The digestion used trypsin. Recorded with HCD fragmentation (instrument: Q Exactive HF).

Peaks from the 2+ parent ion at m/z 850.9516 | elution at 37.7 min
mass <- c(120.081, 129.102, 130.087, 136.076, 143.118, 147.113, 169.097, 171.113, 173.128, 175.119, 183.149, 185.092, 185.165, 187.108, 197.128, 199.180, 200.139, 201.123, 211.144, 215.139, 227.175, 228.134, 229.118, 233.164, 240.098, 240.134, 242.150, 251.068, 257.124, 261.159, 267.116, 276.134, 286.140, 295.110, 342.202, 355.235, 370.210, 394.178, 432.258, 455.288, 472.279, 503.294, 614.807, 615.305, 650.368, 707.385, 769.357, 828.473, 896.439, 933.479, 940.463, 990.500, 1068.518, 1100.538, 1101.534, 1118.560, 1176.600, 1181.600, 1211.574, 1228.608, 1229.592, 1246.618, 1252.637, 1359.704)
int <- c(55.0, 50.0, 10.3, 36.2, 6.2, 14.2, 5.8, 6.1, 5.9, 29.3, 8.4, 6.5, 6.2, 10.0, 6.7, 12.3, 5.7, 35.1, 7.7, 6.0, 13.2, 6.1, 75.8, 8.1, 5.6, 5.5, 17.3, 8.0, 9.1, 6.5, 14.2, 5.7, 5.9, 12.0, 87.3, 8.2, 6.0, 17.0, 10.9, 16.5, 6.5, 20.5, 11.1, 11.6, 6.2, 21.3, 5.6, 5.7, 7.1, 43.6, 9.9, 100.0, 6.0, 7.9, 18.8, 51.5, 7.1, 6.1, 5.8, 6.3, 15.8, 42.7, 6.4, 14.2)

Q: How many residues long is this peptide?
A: Residues: 16.

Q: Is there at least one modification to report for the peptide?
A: No, there is none to report.

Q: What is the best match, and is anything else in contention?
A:
  DILLQQGPEGFASAVR - firm, 99%

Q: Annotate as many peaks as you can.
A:
* 175.12 = y1
* 432.26 = y4
* 503.29 = y5
* 650.37 = y6
* 707.39 = y7
* 933.48 = y9
* 990.50 = y10
* 1118.56 = y11
* 1246.62 = y12
* 1359.70 = y13
* 229.12 = b2
* 342.20 = b3
* 455.29 = b4
* 1101.53 = y11-NH3
* 1228.61 = y12-H2O
* 1229.59 = y12-NH3
* 614.81 = y12-H2O++
* 615.31 = y12-NH3++
* 201.12 = a2
* 143.12 = internal AV-CO
* 171.11 = internal AV
* 199.18 = internal IL-CO
* 227.18 = internal IL
* 242.15 = internal LQ
* 257.12 = internal QQ
* 276.13 = internal GFA
* 355.24 = internal LLQ
* 370.21 = internal LQQ
* 120.08 = F immonium
Another precursor seems to contribute: M[Oxidation]FVLDEADVM[Oxidation]IALQGHQDQSIR [z=3] - b2 295.11, b3 394.18, y8 940.46, y9 1068.52, y10 1181.60, y11 1252.64